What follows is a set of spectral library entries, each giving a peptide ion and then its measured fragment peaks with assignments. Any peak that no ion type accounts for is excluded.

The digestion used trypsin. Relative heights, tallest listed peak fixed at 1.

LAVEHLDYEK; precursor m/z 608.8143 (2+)
84.044,0.10 [Imm-E-H2O]
84.081,0.33 [Imm-K-NH3]
86.096,1.00 [Imm-L/I]
102.055,0.09 [Imm-E]
110.071,0.17 [Imm-H]
129.102,0.32 [y1-H2O]
130.086,0.24 [y1-NH3]
136.076,0.12 [Imm-Y]
143.118,0.21 [int(AV-CO)]
147.113,0.35 [y1]
157.134,0.30 [a2]
171.113,0.03 [int(AV)]
185.128,0.52 [b2]
201.124,0.03 [int(VE-CO)]
229.118,0.03 [int(VE)]
249.098,0.04 [int(EH-H2O)]
258.143,0.10 [y2-H2O]
267.109,0.05 [int(EH)]
276.153,0.04 [y2]
284.195,0.05 [b3]
366.177,0.12 [int(VEH)]
380.193,0.04 [int(EHL)]
439.219,0.10 [y3]
550.298,0.06 [b5]
554.246,0.17 [y4]
667.328,0.22 [y5]
778.405,0.11 [b7]
804.385,0.25 [y6]
915.422,0.06 [y7-H2O]
933.428,0.15 [y7]
1032.488,0.15 [y8]
1103.522,0.05 [y9]
Confidence: very strong, 99%

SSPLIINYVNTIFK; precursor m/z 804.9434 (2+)
183.150,0.53 [int(PL-CO)]
211.144,0.85 [int(PL)]
254.115,0.33 [b3-H2O]
272.124,0.14 [b3]
324.229,0.50 [int(PLI)]
367.194,0.25 [b4-H2O]
377.182,0.17 [int(NYV)]
385.208,0.45 [b4]
480.280,0.22 [b5-H2O]
498.292,0.29 [b5]
508.309,0.27 [y4]
622.349,0.35 [y5]
721.421,0.19 [y6]
884.477,0.19 [y7]
998.542,0.90 [y8]
1111.622,1.00 [y9]
1224.706,0.15 [y10]
1337.796,0.15 [y11]
1434.820,0.30 [y12]
Confidence: very strong, 99%

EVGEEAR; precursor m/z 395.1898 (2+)
201.123,0.66 [a2]
211.107,0.47 [b2-H2O]
229.121,0.19 [b2]
246.159,0.45 [y2]
268.134,0.09 [b3-H2O]
281.137,0.30 [y5^2+]
357.183,0.16 [y3-H2O]
375.200,1.00 [y3]
397.173,0.14 [b4-H2O]
486.225,0.14 [y4-H2O]
504.249,0.11 [y4]
526.219,0.12 [b5-H2O]
543.255,0.18 [y5-H2O]
Confidence: strong, 95%